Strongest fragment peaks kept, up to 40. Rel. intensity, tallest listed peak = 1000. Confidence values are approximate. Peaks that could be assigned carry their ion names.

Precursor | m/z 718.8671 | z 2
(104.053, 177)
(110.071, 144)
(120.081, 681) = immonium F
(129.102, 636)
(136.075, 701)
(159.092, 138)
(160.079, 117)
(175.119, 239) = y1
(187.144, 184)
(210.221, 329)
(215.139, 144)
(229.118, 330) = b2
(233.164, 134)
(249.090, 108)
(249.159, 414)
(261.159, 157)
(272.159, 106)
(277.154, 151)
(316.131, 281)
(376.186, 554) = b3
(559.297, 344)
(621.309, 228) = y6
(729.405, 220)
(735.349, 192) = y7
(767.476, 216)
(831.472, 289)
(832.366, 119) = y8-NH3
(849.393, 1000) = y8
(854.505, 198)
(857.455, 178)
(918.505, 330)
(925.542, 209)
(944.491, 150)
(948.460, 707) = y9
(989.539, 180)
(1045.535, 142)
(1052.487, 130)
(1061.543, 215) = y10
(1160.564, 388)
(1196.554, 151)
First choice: IDFLVNNGGGQFR
P(correct): 99%
Theoretical neutral mass: 1435.7208 Da; Intensity explained: 38%; Observed mass: 1435.720 Da; Residues the ladder does not order: I1-D2, G8-F12

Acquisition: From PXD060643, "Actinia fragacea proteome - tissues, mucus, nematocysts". Sample organism: Actinia fragacea. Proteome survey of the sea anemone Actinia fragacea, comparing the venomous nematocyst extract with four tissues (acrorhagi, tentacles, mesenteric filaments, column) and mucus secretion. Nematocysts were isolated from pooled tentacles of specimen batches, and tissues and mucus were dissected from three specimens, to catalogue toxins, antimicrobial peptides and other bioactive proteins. The sample: material: nematocysts; extract: SDT buffer protein extract, trypsin digest. Digest: trypsin. Spectrometer: Q Exactive HF.